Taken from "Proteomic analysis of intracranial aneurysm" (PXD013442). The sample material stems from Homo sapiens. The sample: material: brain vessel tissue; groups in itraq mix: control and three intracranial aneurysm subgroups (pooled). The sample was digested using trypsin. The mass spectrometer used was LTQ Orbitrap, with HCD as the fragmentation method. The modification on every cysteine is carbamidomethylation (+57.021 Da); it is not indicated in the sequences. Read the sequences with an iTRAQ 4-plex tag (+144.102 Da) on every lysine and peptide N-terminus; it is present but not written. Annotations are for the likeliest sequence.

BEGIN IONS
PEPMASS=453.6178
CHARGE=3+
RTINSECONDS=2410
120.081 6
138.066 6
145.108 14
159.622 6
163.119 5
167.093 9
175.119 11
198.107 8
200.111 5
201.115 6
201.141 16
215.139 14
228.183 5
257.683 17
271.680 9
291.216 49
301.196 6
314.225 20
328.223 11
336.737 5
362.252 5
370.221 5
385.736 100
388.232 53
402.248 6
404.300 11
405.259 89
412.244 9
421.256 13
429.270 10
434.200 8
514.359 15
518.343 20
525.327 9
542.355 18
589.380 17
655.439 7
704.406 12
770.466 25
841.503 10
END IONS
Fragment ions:
291.216: y1
405.259: y2
518.343: y3
589.380: y4
704.406: y5
429.270: b2
215.139: b2++
542.355: b3
271.680: b3++
655.439: b4
328.223: b4++
770.466: b5
385.736: b5++
841.503: b6
421.256: b6++
388.232: y2-NH3
412.244: b2-NH3
525.327: b3-NH3
514.359: a3
145.108: intact tag
Best match: RQIIDAINK
Reliability: 0.99
Elemental formula: C54[13C]6H107N17[15N]2O16; Monoisotopic mass: 1357.8285 Da; Precursor error: +2.2 ppm; Bonds covered: 7 of 8; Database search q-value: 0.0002; Organism: Homo sapiens; Neutral mass: 1357.832 Da